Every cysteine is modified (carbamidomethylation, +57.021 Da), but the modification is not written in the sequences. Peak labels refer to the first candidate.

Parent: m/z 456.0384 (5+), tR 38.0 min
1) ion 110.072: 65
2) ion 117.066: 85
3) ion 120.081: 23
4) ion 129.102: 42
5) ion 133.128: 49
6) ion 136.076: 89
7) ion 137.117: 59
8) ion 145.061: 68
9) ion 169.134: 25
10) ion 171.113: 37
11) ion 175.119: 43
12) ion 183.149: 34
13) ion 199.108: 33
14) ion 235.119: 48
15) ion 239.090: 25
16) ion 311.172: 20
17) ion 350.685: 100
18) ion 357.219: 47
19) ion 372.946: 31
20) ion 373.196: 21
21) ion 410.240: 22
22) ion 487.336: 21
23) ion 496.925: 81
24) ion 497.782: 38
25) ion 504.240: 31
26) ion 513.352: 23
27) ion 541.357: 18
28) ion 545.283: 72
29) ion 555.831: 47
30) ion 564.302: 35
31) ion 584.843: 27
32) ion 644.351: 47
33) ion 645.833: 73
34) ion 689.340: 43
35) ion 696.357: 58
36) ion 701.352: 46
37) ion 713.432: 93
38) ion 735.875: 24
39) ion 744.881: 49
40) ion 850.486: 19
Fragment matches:
175.119 → y1
487.336 → y4
713.432 → y6
357.219 → y6^2+
850.486 → y7
564.302 → y9^2+
645.833 → y10^2+
696.357 → y11^2+
744.881 → y12^2+
496.925 → y12^3+
145.061 → b2
689.340 → b8
701.352 → b20^3+
735.875 → y12-H2O^2+
117.066 → a2
171.113 → int. PT-CO
199.108 → int. PT
235.119 → int. PH
311.172 → int. PGVG
410.240 → int. PGVGV
545.283 → int. PHPGVG
110.072 → imm. H
136.076 → imm. Y
Call: GSPHPGVGVPTYYNHPEALKR
Assignment confidence: 99%
PTMs: none
Calculated monoisotopic mass: 2275.1498 Da
Precursor mass error: +2.6 ppm
Share of listed intensity explained: 65%
From protein: Mitotic deacetylase-associated SANT domain protein (MIDEAS, Q6PJG2)
Position in protein: 147-167
Species: Homo sapiens
Order not fixed by the main ion series: G1-S2, P3-G8, Y13-N14, P16-E17, A18-K20

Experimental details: The sample derives from Homo sapiens. Conditions of this sample: extract: whole proteome; method: triplex SILAC (light/medium/heavy), basic reversed-phase fractionation, Q Exactive; silac mix: light DMSO, medium lenalidomide 1 uM, heavy lenalidomide 10 uM; fraction: 06. Protein digestion was performed with trypsin. Fragment ions were generated by HCD.